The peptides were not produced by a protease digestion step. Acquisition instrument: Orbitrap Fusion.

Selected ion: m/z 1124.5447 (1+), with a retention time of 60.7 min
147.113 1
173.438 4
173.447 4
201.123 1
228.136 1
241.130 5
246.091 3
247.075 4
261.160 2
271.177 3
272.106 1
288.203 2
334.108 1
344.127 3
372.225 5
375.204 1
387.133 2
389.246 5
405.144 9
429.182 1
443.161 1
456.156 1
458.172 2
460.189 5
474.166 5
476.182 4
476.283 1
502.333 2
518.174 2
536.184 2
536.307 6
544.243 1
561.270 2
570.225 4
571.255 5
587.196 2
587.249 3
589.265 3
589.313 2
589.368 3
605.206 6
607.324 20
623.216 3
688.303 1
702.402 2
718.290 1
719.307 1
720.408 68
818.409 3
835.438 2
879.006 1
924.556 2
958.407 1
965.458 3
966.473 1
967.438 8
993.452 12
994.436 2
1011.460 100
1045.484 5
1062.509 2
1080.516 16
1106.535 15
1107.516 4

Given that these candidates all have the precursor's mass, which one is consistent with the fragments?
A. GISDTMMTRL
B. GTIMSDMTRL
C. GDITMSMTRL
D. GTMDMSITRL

The peptide is GTMDMSITRL (D). Tally of matched b and y ions: 3 for A, 4 for B, 4 for C and 10 for D.

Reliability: secure
Peaks accounted for: {"720.408": "y6", "1106.535": "p-H2O", "993.452": "b9", "405.144": "b4", "605.206": "b6-H2O", "1107.516": "p-NH3", "818.409": "y7-NH3", "589.368": "y5", "623.216": "b6", "965.458": "a9", "502.333": "y4", "536.184": "b5", "835.438": "y7", "518.174": "b5-H2O", "288.203": "y2", "702.402": "y6-H2O", "718.290": "b7-H2O", "334.108": "internal DMS", "966.473": "y8"}